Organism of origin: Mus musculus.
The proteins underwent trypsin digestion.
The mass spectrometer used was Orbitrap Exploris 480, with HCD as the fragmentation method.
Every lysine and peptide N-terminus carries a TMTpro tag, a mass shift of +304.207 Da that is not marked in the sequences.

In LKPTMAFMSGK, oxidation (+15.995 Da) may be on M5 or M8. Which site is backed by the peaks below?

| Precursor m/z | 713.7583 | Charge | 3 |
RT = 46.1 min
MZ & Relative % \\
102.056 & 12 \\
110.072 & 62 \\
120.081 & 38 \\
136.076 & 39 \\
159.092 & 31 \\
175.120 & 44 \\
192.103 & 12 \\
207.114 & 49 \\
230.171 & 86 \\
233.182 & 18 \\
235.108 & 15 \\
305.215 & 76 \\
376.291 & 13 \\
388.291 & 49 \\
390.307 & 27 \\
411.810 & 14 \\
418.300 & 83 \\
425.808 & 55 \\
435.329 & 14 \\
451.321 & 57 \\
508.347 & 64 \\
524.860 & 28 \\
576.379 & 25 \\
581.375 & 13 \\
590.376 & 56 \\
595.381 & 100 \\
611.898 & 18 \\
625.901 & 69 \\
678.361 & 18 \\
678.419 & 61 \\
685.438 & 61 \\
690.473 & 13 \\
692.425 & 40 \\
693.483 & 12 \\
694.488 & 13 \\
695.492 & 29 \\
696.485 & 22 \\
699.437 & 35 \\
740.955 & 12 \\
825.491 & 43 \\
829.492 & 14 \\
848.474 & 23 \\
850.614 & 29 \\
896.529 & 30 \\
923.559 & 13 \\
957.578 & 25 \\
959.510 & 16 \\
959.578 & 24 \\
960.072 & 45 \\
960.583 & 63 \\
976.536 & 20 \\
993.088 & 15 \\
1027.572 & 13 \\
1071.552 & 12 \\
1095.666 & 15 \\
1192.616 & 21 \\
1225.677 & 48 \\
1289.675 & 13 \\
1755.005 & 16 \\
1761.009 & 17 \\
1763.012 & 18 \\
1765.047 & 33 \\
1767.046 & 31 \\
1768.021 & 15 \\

Modification at M8 explains b5^2 at 590.376, b6^2 at 625.901 and b7^2 at 699.437; modification at M5 does not. The modification lies on M8, hence LKPTMAFM(ox)SGK.

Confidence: 99%
Fragment ions:
y3: 595.38
b1: 418.30
b6^2: 625.90
y2: 508.35
y4-64: 678.42
y1: 451.32
b5^2: 590.38
b2^2: 425.81
y9-64: 1225.68
y5-64: 825.49
precursor-64^3: 692.43
imm(F): 120.08
b7^2: 699.44
y6-64: 896.53
b2: 850.61
b4^2: 524.86
a1: 390.31
y8: 1192.62
y9: 1289.68
y7-64: 1027.57
b5-18^2: 581.38